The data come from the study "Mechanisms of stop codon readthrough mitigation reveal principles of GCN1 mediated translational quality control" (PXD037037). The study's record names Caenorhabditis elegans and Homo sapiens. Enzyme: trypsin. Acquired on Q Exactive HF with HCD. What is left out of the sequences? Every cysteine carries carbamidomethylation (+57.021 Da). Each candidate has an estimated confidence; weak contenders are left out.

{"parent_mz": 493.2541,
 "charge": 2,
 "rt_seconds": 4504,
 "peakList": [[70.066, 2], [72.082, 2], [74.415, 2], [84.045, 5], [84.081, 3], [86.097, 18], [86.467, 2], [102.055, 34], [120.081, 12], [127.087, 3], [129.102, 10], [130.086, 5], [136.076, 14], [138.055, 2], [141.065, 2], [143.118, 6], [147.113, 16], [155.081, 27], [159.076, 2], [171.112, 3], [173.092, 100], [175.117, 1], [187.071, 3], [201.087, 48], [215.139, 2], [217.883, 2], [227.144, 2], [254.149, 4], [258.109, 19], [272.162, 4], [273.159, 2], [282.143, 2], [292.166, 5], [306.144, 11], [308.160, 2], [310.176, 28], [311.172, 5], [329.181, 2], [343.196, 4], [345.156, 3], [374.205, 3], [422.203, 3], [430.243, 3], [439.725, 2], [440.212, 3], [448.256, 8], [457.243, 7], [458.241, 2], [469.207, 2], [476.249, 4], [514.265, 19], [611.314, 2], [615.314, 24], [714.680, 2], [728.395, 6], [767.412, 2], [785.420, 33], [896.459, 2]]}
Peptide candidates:
#1 AEGLTGFYK - near certain, 99%
PTMs: none
Elemental formula: C46H68N10O14
Monoisotopic mass: 984.4916 Da
Mass error: +2.0 ppm
Matched intensity: 83%
Measured neutral mass: 984.494 Da
Interpreted peaks: y(1) +K at 147.113; y(2) +Y at 310.176; y(3) +F at 457.243; y(4) +G at 514.265; y(5) +T at 615.314; y(5)^2 at 308.160; y(6) +L at 728.395; y(7) +G at 785.420; b(2) +AE at 201.087; b(3) +G at 258.109; y(1)-H2O at 129.102; y(1)-NH3 at 130.086; y(2)-H2O at 292.166; y(7)-H2O at 767.412; y(8)-H2O at 896.459; a(2) at 173.092; internal TG-H2O at 141.065; internal GL-CO at 143.118; internal TG at 159.076; internal GL at 171.112; internal EG at 187.071; internal LT at 215.139; internal GLT-H2O at 254.149; internal GLT at 272.162; internal TGF at 306.144; internal GLTG at 329.181; internal TGFY at 469.207; imm. E-H2O at 84.045; imm. K-NH3 at 84.081; imm. L/I at 86.097; imm. E at 102.055; imm. F at 120.081; imm. Y at 136.076